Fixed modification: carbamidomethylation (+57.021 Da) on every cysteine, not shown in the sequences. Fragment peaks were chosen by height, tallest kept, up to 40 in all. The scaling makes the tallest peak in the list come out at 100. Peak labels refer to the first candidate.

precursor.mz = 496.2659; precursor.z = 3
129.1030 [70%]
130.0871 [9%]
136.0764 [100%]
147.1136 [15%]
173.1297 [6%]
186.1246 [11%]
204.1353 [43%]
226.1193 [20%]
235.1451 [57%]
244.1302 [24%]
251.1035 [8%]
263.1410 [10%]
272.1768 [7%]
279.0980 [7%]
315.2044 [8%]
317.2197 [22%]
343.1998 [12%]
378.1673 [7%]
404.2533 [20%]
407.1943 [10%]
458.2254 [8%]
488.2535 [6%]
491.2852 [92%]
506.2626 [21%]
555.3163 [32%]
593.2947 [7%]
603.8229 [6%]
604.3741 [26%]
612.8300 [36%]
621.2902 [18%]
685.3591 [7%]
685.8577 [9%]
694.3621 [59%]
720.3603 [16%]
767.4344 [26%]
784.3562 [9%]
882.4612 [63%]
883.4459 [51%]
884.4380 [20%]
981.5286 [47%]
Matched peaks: 129.1030 y1-H2O; 130.0871 y1-NH3; 136.0764 Imm-Y; 147.1136 y1; 186.1246 y2-H2O; 204.1353 y2; 235.1451 a2; 244.1302 int. DK; 251.1035 int. YD-CO; 263.1410 b2; 279.0980 int. YD; 317.2197 y3; 343.1998 int. DKV; 378.1673 b3; 404.2533 y4; 407.1943 int. YDK; 458.2254 int. DKVD; 488.2535 b4-H2O; 491.2852 y5; 506.2626 b4; 555.3163 y10²⁺; 603.8229 y11-H2O²⁺; 604.3741 y6; 612.8300 y11²⁺; 685.3591 y12-H2O²⁺; 685.8577 y12-H2O²⁺ 13C; 694.3621 y12²⁺; 720.3603 b6; 767.4344 y7; 882.4612 y8; 981.5286 y9
Ranking:
1. VYDKVDYLSSLGK - 0.99
Modifications: none
Chemical formula: C68H107N15O22
Calculated monoisotopic mass: 1485.7715 Da
Precursor mass error: +2.9 ppm
Share of listed intensity explained: 86%
Cleavages seen: 12 of 12
Source protein: Flotillin-2 (FLOT2, Q14254)
Residues: 157-169
Neutral mass: 1485.776 Da

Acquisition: Taxonomy: Homo sapiens. Fragmented by HCD.